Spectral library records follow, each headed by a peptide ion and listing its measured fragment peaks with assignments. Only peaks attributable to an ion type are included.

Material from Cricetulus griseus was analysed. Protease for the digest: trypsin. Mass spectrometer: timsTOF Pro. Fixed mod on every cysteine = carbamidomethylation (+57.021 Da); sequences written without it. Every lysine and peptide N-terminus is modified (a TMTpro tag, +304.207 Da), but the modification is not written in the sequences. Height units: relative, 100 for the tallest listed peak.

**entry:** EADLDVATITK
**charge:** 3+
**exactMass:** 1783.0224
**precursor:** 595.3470
peak,m/z,height [%],Annotation
1,434.257,11,b1
2,451.320,14,y1
3,505.295,8,b2
4,552.366,34,y2
5,620.318,57,b3
6,665.449,10,y3
7,733.402,16,b4
8,766.500,10,y4
9,848.432,100,b5
10,947.495,7,b6
11,1018.534,3,b7
Probability: 0.99

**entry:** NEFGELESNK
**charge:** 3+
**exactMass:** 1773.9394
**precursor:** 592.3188
peak,m/z,height [%],Annotation
1,120.082,100,imm(F)
2,305.214,12,tag ion
3,451.318,38,y1
4,520.309,17,a2
5,548.296,33,b2
6,565.362,12,y2
7,652.391,28,y3
8,667.369,9,a3
9,695.361,22,b3
10,752.392,37,b4
11,781.429,15,y4
12,853.435,25,a5
13,881.430,49,b5
Probability: 0.99

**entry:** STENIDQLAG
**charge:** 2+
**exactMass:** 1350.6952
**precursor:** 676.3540
peak,m/z,height [%],Annotation
1,493.292,12,b2
2,594.342,5,a3
3,622.335,36,b3
4,708.384,10,a4
5,718.363,3,b4-H2O
6,736.378,100,b4
7,821.464,8,a5
8,849.462,14,b5
9,947.475,3,b6-NH3
10,964.492,31,b6
11,1075.521,8,b7-NH3
12,1092.551,11,b7
Probability: 0.99